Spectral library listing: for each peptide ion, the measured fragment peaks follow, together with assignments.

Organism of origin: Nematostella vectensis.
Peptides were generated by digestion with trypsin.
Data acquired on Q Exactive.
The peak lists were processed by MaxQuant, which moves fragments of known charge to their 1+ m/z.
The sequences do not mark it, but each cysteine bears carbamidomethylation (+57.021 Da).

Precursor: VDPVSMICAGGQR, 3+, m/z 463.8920
101.0713 [9] <imm(Q)>
102.0552 [8]
104.0532 [12] <imm(M)>
110.0713 [7]
116.0167 [10]
120.0808 [25]
129.0662 [8] <int(AG)>
129.1022 [23]
130.0861 [6]
133.0431 [55] <imm(C(cam))>
136.0757 [8]
143.1174 [8]
147.1126 [13]
157.1335 [9]
169.0973 [17]
169.1336 [41] <int(PV-CO)>
173.1286 [28]
175.1190 [21] <y_1>
183.1128 [8]
185.1284 [6]
185.1645 [5]
187.1076 [25] <a_2>
197.1283 [27] <int(PV)>
199.1793 [5]
201.1232 [17]
204.0800 [9]
213.0859 [8] <int(DP)>
215.1015 [20] <b_2>
218.1496 [5]
219.0797 [8] <int(SM)>
229.1172 [6]
263.1411 [9]
266.1502 [14]
284.1599 [24] <a_3>
312.1551 [9] <b_3>
315.6415 [7]
324.6467 [12] <y_6(2+)>
357.2487 [7]
360.1985 [16] <y_3>
376.2202 [6]
381.1785 [7]
387.2046 [6]
397.1909 [10]
400.1927 [6] <y_4-NH3>
415.2022 [18] <int(PVSM)>
417.2186 [93] <y_4>
443.2006 [7]
488.2564 [88] <y_5>
498.2542 [6] <b_5>
500.2867 [5]
512.2148 [10]
528.2871 [12] <int(PVSMI)>
556.3024 [6]
587.3516 [13]
611.2846 [12] <b_6-H2O>
629.2946 [22] <b_6>
631.2663 [8] <y_6-NH3>
648.2867 [100] <y_6>
700.4390 [12]
726.3856 [10]
741.4884 [7]
761.3696 [18] <y_7>
892.4093 [6] <y_8>
979.4441 [27] <y_9>
Estimated confidence: 99%

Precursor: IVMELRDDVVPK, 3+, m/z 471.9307
101.0714 [3]
104.0530 [2] <imm(M)>
104.1069 [1]
116.0706 [2]
129.1024 [24] <y_1-H2O>
130.0859 [3] <y_1-NH3>
147.1126 [20] <y_1>
176.0796 [1]
185.1647 [52] <a_2>
203.1208 [1] <int(VM-CO)>
209.1278 [2]
213.1596 [16] <b_2>
214.6340 [1]
226.1546 [17] <y_2-H2O>
229.0610 [1]
230.0779 [2]
231.1145 [2] <int(VM)>
232.1387 [2]
242.1507 [9]
244.1655 [100] <y_2>
315.1660 [1]
337.6753 [2]
343.1915 [6]
343.2309 [2] <y_3>
361.2278 [1]
421.2235 [1]
428.2612 [19]
431.4511 [2]
535.7950 [3] <y_9(2+)>
575.3286 [19]
686.3647 [3]
698.3848 [3]
703.3893 [10]
760.3239 [21]
784.8988 [1]
827.4221 [2]
858.3934 [2]
859.3968 [32]
861.3780 [2]
874.3734 [2]
930.4695 [14]
941.5394 [4] <y_8>
958.4648 [72]
1029.5358 [3]
1057.5164 [16]
1058.5380 [10]
1201.6248 [36] <y_10>
1300.6862 [19] <y_11>
1463.0197 [2]
Estimated confidence: 99%

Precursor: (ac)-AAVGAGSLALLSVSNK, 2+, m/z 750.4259
104.0533 [19]
110.0716 [23]
117.1025 [33]
120.0809 [66]
129.1024 [38] <y_1-H2O>
130.0861 [9] <y_1-NH3>
136.0757 [22]
143.1183 [8]
147.1127 [27] <y_1>
158.1000 [20]
159.0913 [7]
159.1134 [10]
173.1284 [7] <int(SL-CO)>
175.1189 [25]
183.1126 [7] <int(SL-H2O)>
185.0923 [58] <b_2>
201.1233 [23] <int(SL)>
203.1214 [42]
211.1068 [10]
228.1342 [59] <int(AVG)>
229.1176 [18]
231.1157 [19]
233.1279 [28]
256.1653 [34] <a_3>
260.1055 [9]
261.1233 [28]
261.1539 [18] <y_2>
284.1598 [71] <b_3>
340.1491 [7]
341.1819 [100] <b_4>
348.1870 [29] <y_3>
357.1774 [28]
411.1866 [6]
412.2177 [23] <b_5>
445.7407 [6]
447.2508 [12] <y_4>
469.2373 [9] <b_6>
472.3227 [11]
534.2895 [50] <y_5>
538.2607 [9] <b_7-H2O>
585.4071 [11]
647.3672 [22] <y_6>
651.3391 [23] <b_8-H2O>
656.8131 [16]
740.3986 [32] <b_9>
760.4567 [19] <y_7>
793.4115 [10]
831.4866 [36] <y_8>
854.4407 [6]
865.5195 [8]
890.4673 [7]
905.4876 [7]
944.5762 [7] <y_9>
1042.6229 [57]
1044.6143 [8]
1051.5366 [6]
1052.5007 [8]
1088.6412 [32] <y_11>
1089.6246 [10]
1142.6844 [30]
1159.6603 [7] <y_12>
1216.6992 [47] <y_13>
1217.6829 [27]
1270.7278 [58]
Estimated confidence: 99%

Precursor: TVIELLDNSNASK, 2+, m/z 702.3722
101.0712 [19]
110.0716 [62]
120.0810 [33]
129.1024 [100] <y_1-H2O>
130.0863 [26] <y_1-NH3>
136.0758 [52]
147.1128 [36] <y_1>
159.0921 [12]
173.1286 [55] <a_2>
175.1192 [16]
183.1129 [11] <b_2-H2O>
185.1651 [12]
187.1439 [20]
200.1394 [45]
201.1234 [50] <b_2>
215.1388 [22]
216.0975 [17]
228.1340 [24]
242.1491 [11]
243.1335 [27]
244.1659 [13]
249.1596 [12]
356.2180 [10]
359.1540 [25]
440.2156 [11]
458.2245 [15]
479.2615 [13]
489.2689 [17]
503.2715 [15]
600.3102 [10]
617.3631 [17]
620.3073 [11] <y_6>
629.3578 [11]
632.3150 [12]
642.3272 [14]
664.3514 [15]
688.4002 [40]
730.4136 [11]
735.3209 [15] <y_7>
800.4443 [22]
801.4881 [15]
813.4248 [19]
816.4405 [43]
832.4137 [15]
848.4076 [20] <y_8>
876.4276 [17]
887.4722 [32]
888.5069 [28]
888.5151 [23]
891.4738 [11]
912.4839 [19]
915.4700 [32]
944.5009 [18]
961.5029 [18] <y_9>
988.5223 [40]
1001.5221 [26]
1003.5422 [60]
1028.5554 [13]
1090.5454 [18] <y_10>
1159.6313 [19]
1165.6135 [27]
1176.5457 [12]
1203.6218 [11] <y_11>
1692.8849 [13]
Estimated confidence: 99%

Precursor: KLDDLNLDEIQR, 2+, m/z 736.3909
102.0555 [1] <imm(E)>
110.0714 [8]
120.0808 [3]
129.1023 [32]
147.1127 [2]
171.0769 [1]
175.1189 [9] <y_1>
181.0970 [2]
187.1441 [4]
197.1648 [4]
199.1075 [3]
215.1391 [2]
224.1765 [1] <b_2-H2O>
225.1594 [1] <b_2-NH3>
242.1500 [2] <int(IQ)>
242.1855 [3] <b_2>
244.1627 [2]
286.1522 [1] <y_2-NH3>
303.1776 [2] <y_2>
344.1463 [1] <int(LDD)>
357.2131 [5] <b_3>
416.2615 [4] <y_3>
426.2347 [3]
454.2306 [2] <b_4-H2O>
472.2416 [6] <b_4>
510.2657 [1]
531.2678 [1]
545.3043 [12] <y_4>
557.3272 [1]
630.3321 [2]
660.3353 [8] <y_5>
676.3281 [1]
727.3875 [3] <precursor-H2O(2+)>
773.4152 [7] <y_6>
865.5252 [1]
870.4406 [2]
887.4557 [15] <y_7>
927.4783 [2] <b_8>
928.4695 [2]
936.5642 [2]
989.5204 [1]
1000.5429 [15] <y_8>
1115.5704 [10] <y_9>
1230.5931 [25] <y_10>
1343.6770 [6] <y_11>
1345.6764 [2]
1454.7429 [12]
1471.7738 [100] <precursor>
1479.7933 [2]
Estimated confidence: 99%